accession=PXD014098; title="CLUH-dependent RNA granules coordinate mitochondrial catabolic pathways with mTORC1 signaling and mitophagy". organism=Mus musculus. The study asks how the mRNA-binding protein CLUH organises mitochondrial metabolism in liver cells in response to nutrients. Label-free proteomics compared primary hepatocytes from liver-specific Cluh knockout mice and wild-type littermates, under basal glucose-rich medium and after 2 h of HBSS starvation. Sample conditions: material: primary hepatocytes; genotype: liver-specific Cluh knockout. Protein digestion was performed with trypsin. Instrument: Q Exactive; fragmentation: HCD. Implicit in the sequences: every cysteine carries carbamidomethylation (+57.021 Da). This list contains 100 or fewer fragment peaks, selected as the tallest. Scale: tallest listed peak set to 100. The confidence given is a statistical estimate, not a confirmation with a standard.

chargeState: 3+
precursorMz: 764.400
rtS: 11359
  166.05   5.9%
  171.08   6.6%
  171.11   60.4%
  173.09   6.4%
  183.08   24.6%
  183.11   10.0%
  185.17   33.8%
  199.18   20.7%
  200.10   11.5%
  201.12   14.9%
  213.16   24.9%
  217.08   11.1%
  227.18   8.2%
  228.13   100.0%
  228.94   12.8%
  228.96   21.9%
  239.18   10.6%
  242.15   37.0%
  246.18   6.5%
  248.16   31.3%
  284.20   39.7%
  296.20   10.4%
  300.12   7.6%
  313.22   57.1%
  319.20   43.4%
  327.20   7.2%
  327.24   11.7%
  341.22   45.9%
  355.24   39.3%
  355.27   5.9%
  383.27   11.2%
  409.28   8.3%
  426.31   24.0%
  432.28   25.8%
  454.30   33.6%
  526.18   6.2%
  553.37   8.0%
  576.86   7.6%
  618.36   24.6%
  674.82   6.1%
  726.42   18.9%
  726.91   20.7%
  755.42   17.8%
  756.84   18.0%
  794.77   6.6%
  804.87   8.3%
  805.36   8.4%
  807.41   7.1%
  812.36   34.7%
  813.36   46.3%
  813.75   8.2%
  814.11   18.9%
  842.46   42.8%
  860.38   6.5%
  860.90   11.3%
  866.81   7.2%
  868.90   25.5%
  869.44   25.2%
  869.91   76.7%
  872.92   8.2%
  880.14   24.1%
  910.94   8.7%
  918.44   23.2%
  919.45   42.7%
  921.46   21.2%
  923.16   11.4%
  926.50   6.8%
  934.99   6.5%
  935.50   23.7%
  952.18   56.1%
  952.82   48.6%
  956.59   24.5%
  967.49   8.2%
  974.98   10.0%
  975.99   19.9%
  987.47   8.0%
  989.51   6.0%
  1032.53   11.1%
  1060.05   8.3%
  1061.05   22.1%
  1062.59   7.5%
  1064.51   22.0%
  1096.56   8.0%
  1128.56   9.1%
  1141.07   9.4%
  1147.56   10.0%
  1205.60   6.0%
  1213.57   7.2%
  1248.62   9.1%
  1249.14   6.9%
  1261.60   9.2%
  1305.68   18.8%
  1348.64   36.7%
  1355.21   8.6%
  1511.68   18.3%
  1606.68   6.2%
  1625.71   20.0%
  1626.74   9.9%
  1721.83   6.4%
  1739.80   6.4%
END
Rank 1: VAGLLVLNYSNDYNHWLATK
Estimated confidence: 0.99
Theoretical neutral mass: 2290.1746 Da | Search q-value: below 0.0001 | Neutral mass: 2290.178 Da
Fragment assignments:
248.16,y(2)+
319.20,y(3)+
432.28,y(4)+
618.36,y(5)+
755.42,y(6)+
1032.53,y(8)+
1147.56,y(9)+
1261.60,y(10)+
1348.64,y(11)+
674.82,y(11)++
1511.68,y(12)+
813.36,y(13)++
869.91,y(14)++
919.45,y(15)++
975.99,y(16)++
1061.05,y(18)++
1096.56,y(19)++
171.11,b(2)+
228.13,b(3)+
341.22,b(4)+
454.30,b(5)+
553.37,b(6)+
804.87,y(13)-NH3++
860.90,y(14)-H2O++
910.94,y(15)-NH3++
967.49,y(16)-NH3++
921.46,b(16)-H2O++
1064.51,b(19)-NH3++
313.22,a(4)+
426.31,a(5)+
173.09,int. AT
185.17,int. LV-CO
199.18,int. LL-CO
213.16,int. LV
227.18,int. LL
242.15,int. AGL
284.20,int. GLL
327.20,int. VLN
355.24,int. AGLL
383.27,int. GLLV